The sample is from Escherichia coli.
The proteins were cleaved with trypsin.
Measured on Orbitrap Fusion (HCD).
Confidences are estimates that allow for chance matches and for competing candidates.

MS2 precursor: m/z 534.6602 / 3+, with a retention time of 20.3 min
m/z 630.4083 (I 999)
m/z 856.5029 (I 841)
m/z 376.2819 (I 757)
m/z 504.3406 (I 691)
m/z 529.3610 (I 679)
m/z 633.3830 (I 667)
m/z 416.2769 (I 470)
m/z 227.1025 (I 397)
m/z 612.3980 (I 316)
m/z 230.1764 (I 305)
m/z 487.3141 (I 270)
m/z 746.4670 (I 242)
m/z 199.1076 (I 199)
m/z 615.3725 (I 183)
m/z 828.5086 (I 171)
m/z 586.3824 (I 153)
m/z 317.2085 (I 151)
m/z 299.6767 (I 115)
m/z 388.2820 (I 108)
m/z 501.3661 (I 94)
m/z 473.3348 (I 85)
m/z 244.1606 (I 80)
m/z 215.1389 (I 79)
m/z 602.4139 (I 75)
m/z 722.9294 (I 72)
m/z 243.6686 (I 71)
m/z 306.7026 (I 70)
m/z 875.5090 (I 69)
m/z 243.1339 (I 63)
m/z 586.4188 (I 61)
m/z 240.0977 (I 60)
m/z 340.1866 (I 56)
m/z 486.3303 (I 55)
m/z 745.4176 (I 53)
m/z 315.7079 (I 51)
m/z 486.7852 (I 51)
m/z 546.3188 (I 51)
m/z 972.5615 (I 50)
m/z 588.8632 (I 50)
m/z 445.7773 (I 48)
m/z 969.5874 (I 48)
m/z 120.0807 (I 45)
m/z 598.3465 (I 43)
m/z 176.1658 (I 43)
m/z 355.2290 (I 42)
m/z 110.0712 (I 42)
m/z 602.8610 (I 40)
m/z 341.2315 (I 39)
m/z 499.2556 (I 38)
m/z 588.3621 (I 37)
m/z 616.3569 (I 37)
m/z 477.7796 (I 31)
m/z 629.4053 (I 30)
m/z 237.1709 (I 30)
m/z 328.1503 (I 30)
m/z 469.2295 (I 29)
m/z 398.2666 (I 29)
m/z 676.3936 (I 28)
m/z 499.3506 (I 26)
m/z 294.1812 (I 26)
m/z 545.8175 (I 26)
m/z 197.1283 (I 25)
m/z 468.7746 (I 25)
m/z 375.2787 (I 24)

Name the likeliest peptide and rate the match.
[+229.1629]-SVITPEIEQK[+229.1629]
Conf.: confident, 99%

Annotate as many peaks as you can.
* 376.2819 = y1
* 504.3406 = y2
* 633.3830 = y3
* 746.4670 = y4
* 875.5090 = y5
* 972.5615 = y6
* 486.7852 = y6++
* 317.2085 = b1
* 416.2769 = b2
* 529.3610 = b3
* 630.4083 = b4
* 856.5029 = b6
* 969.5874 = b7
* 486.3303 = y2-H2O
* 487.3141 = y2-NH3
* 244.1606 = y2-NH3++
* 615.3725 = y3-H2O
* 616.3569 = y3-NH3
* 477.7796 = y6-H2O++
* 398.2666 = b2-H2O
* 612.3980 = b4-H2O
* 388.2820 = a2
* 501.3661 = a3
* 602.4139 = a4
* 828.5086 = a6
* 197.1283 = internal IT-H2O
* 199.1076 = internal TP
* 215.1389 = internal IT
* 227.1025 = internal PE
* 243.1339 = internal EI

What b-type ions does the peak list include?
b1, b2, b3, b4, b6 and b7.

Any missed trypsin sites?
None were missed.

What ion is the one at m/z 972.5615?
m/z 972.5615, ion y6, the last 6 residues (PEIEQK), charge 1+.